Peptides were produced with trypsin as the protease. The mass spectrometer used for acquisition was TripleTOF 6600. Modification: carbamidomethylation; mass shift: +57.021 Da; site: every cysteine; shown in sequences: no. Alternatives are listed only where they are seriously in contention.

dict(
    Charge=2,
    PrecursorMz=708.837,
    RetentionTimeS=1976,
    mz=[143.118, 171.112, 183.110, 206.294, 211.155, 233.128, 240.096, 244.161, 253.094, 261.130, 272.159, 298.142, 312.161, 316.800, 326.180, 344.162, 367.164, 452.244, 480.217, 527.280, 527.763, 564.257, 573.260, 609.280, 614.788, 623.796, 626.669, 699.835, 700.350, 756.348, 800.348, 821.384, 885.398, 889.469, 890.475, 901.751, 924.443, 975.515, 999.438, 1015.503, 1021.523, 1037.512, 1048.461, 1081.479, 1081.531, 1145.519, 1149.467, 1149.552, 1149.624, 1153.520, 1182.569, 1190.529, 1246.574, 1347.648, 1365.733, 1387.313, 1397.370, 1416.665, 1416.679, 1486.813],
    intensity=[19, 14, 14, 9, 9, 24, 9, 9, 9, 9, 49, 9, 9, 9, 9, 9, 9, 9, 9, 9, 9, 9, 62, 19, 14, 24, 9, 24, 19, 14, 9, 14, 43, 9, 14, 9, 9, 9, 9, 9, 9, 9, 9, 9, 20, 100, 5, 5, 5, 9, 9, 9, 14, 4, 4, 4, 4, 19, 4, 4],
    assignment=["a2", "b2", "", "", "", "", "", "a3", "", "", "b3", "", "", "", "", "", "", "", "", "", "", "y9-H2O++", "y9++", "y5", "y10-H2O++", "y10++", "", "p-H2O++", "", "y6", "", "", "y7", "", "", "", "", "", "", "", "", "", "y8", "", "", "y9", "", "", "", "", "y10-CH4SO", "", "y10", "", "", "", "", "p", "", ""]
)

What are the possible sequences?
GLTPYEFVESM[Oxidation]K, probability 99%

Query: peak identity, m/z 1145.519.
The signal at m/z 1145.519 is annotated y9: the last 9 residues (PYEFVESMK), charge 1+.

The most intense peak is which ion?
The peak at m/z 1145.519 is the ion y9, which here means the last 9 residues (PYEFVESMK), charge 1+.